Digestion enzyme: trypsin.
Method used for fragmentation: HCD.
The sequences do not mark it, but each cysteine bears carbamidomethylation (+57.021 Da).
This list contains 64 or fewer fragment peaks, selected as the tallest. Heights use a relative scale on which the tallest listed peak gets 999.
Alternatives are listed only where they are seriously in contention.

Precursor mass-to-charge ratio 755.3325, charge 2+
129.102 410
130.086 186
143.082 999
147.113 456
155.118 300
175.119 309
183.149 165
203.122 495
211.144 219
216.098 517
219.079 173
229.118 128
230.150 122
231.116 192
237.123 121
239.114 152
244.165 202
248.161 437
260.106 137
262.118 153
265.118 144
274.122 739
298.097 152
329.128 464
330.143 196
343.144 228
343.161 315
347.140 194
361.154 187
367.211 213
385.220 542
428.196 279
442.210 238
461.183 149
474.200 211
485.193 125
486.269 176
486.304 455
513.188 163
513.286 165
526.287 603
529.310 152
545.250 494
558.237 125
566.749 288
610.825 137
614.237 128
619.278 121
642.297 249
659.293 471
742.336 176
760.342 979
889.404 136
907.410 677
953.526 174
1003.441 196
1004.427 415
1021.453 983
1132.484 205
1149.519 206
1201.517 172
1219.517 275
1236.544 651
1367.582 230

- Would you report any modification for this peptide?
  Yes, the peptide has carbamylation on the N-terminus.

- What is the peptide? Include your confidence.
  (carb)-VMSQNFTNCHTK 0.99

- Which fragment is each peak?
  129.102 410 y1-H2O+
130.086 186 y1-NH3+
143.082 999 b1+
147.113 456 y1+
155.118 300 ?
175.119 309 ?
183.149 165 ?
203.122 495 ?
211.144 219 ?
216.098 517 SQ internal
219.079 173 MS internal
229.118 128 ?
230.150 122 y2-H2O+
231.116 192 ?
237.123 121 ?
239.114 152 HT internal
244.165 202 ?
248.161 437 y2+
260.106 137 ?
262.118 153 NF internal
265.118 144 ?
274.122 739 b2+
298.097 152 CH internal
329.128 464 MSQ-H2O internal
330.143 196 SQN internal
343.144 228 b3-H2O+
343.161 315 ?
347.140 194 MSQ internal
361.154 187 b3+
367.211 213 y3-H2O+
385.220 542 y3+
428.196 279 ?
442.210 238 ?
461.183 149 MSQN internal
474.200 211 ?
485.193 125 ?
486.269 176 ?
486.304 455 ?
513.188 163 TNCH internal
513.286 165 ?
526.287 603 ?
529.310 152 ?
545.250 494 y4+
558.237 125 ?
566.749 288 y9-NH3++
610.825 137 ?
614.237 128 ?
619.278 121 ?
642.297 249 ?
659.293 471 y5+
742.336 176 y6-H2O+
760.342 979 y6+
889.404 136 y7-H2O+
907.410 677 y7+
953.526 174 ?
1003.441 196 y8-H2O+
1004.427 415 y8-NH3+
1021.453 983 y8+
1132.484 205 y9-NH3+
1149.519 206 y9+
1201.517 172 ?
1219.517 275 y10-NH3+
1236.544 651 y10+
1367.582 230 y11+

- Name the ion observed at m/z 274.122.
  m/z 274.122 is identified as b2+, representing the first 2 residues (VM), charge 1+.

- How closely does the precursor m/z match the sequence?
  The deviation from the calculated m/z of 755.3323 is +0.3 ppm.

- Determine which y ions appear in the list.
  y1, y2, y3, y4, y5, y6, y7, y8, y9, y10 and y11.